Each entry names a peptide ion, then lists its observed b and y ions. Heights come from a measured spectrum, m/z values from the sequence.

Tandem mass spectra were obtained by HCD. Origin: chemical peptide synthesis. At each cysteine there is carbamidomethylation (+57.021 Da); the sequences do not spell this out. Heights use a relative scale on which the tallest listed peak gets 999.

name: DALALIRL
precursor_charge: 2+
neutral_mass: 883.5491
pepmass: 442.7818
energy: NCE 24
data:
  585.408: 999  # y5
  514.371: 539  # y4
  300.155: 360  # b3
  187.071: 310  # b2
  698.492: 300  # y6
  401.287: 230  # y3
  349.750: 220  # y6^2+
  371.193: 200  # b4
  288.203: 60  # y2
  484.277: 50  # b5
  132.102: 30  # y1
  753.462: 30  # b7
  377.235: 20  # b7^2+

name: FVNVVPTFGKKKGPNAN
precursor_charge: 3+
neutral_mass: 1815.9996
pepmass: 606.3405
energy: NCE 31
data:
  629.849: 999  # y12^2+
  785.939: 839  # y15^2+
  679.383: 490  # y13^2+
  247.144: 390  # b2
  1258.690: 250  # y12
  361.187: 220  # b3
  728.917: 160  # y14^2+
  835.473: 80  # y16^2+
  460.255: 60  # b4
  133.061: 50  # y1
  600.310: 50  # y6
  913.521: 50  # y9
  472.215: 40  # y5
  530.799: 40  # y10^2+
  581.322: 40  # y11^2+
  728.405: 40  # y7
  1060.590: 20  # y10
  1161.637: 20  # y11
  415.194: 10  # y4
  559.324: 10  # b5
  856.500: 10  # y8

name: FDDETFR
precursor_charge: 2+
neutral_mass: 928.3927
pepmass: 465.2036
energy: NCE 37
data:
  782.332: 999  # y6
  667.305: 959  # y5
  552.278: 689  # y4
  175.119: 500  # y1
  423.235: 400  # y3
  263.103: 170  # b2
  322.187: 130  # y2

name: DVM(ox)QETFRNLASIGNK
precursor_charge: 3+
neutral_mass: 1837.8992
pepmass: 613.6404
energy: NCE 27
data:
  812.909: 999  # y14^2+
  739.392: 509  # y13^2+
  675.362: 230  # y12^2+
  610.841: 180  # y11^2+
  215.103: 150  # b2
  589.330: 140  # y6
  362.138: 100  # b3
  518.293: 90  # y5
  147.113: 60  # y1
  560.317: 60  # y10^2+
  486.783: 50  # y9^2+
  569.253: 50  # b9^2+
  318.177: 40  # y3
  625.795: 40  # b10^2+
  816.457: 30  # y8
  431.261: 20  # y4
  490.197: 20  # b4
  619.239: 20  # b5
  789.883: 20  # b14^2+
  1137.499: 20  # b9
  261.156: 10  # y2
  512.232: 10  # b8^2+
  702.414: 10  # y7

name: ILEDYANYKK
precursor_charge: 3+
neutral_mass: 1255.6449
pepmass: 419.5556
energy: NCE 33
data:
  147.113: 999  # y1
  623.351: 879  # y5
  901.441: 779  # y7
  275.208: 719  # y2
  786.414: 599  # y6
  552.314: 529  # y4
  438.271: 519  # y3
  1030.484: 390  # y8
  227.175: 200  # b2
  393.711: 180  # y6^2+

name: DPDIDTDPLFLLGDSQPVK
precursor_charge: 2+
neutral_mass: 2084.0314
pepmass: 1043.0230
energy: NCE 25
data:
  1313.746: 999  # y12
  772.300: 568  # b7
  328.114: 515  # b3
  1644.848: 484  # y15
  730.373: 431  # y7
  441.198: 368  # b4
  843.457: 305  # y8
  956.541: 305  # y9
  556.225: 263  # b5
  1529.821: 252  # y14
  343.234: 242  # y3
  657.273: 242  # b6
  1103.609: 210  # y10
  1428.773: 210  # y13
  1129.505: 200  # b10
  1355.673: 168  # b12
  1242.589: 158  # b11
  982.436: 126  # b9
  558.325: 95  # y5
  985.509: 84  # y18^2+
  879.470: 74  # y16^2+
  213.087: 63  # b2
  673.352: 53  # y6
  1216.694: 53  # y11
  1742.812: 53  # b16
  1757.932: 53  # y16
  147.113: 21  # y1
  471.293: 21  # y4
  657.377: 21  # y12^2+

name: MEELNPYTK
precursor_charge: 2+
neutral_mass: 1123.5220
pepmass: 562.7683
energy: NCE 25
data:
  864.446: 999  # y7
  261.090: 609  # b2
  993.489: 539  # y8
  508.277: 380  # y4
  622.320: 300  # y5
  735.404: 290  # y6
  390.133: 250  # b3
  147.113: 90  # y1
  503.217: 70  # b4
  248.160: 60  # y2
  617.260: 50  # b5
  497.248: 20  # y8^2+

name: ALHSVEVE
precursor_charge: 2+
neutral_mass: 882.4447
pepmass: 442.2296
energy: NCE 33
data:
  148.060: 999  # y1
  637.330: 699  # b6
  322.187: 350  # b3
  409.219: 290  # b4
  247.129: 170  # y2
  508.288: 170  # b5
  736.399: 60  # b7
  319.169: 30  # b6^2+

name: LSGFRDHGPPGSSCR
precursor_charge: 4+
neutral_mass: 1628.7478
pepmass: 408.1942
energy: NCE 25
data:
  506.229: 999  # y14^3+
  435.714: 679  # b8^2+
  663.288: 539  # y6
  566.235: 320  # y5
  422.182: 310  # y3
  380.674: 240  # y7^2+
  561.278: 240  # b11^2+
  509.214: 230  # y4
  484.241: 190  # b9^2+
  477.218: 150  # y13^3+
  335.150: 140  # y2
  201.123: 100  # b2
  290.812: 80  # b8^3+
  175.119: 70  # y1
  409.185: 70  # y8^2+
  323.163: 50  # b9^3+
  332.148: 50  # y6^2+
  407.204: 50  # b7^2+
  760.341: 50  # y7
  870.422: 50  # b8
  211.594: 40  # y3^2+
  255.110: 40  # y4^2+
  604.794: 40  # b12^2+
  817.362: 40  # y8
  532.767: 30  # b10^2+
  613.278: 30  # y11^2+
  813.400: 30  # b7
  281.161: 20  # b5^2+
  374.521: 20  # b11^3+
  477.714: 20  # y9^2+
  676.341: 20  # b6
  258.145: 10  # b3
  686.812: 10  # y12^2+

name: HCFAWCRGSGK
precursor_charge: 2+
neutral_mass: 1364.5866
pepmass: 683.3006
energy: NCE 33
data:
  1068.504: 999  # y9
  298.097: 979  # b2
  1228.535: 679  # y10
  614.771: 400  # y10^2+
  921.436: 400  # y8
  850.399: 280  # y7
  664.320: 150  # y6
  445.165: 140  # b3
  516.202: 110  # b4
  147.113: 80  # y1
  581.737: 60  # b9^2+
  504.289: 50  # y5
  204.134: 40  # y2
  610.248: 40  # b10^2+
  348.188: 30  # y4
  509.710: 30  # b7^2+
  702.282: 30  # b5
  534.756: 20  # y9^2+
  1219.488: 20  # b10

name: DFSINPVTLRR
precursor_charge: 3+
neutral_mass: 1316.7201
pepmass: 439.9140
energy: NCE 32
data:
  528.320: 999  # y9^2+
  428.262: 300  # y7^2+
  371.240: 230  # y6^2+
  484.804: 200  # y8^2+
  175.119: 120  # y1
  263.103: 60  # b2
  741.473: 60  # y6
  545.352: 30  # y4
  855.516: 30  # y7
  350.135: 20  # b3
  601.854: 20  # y10^2+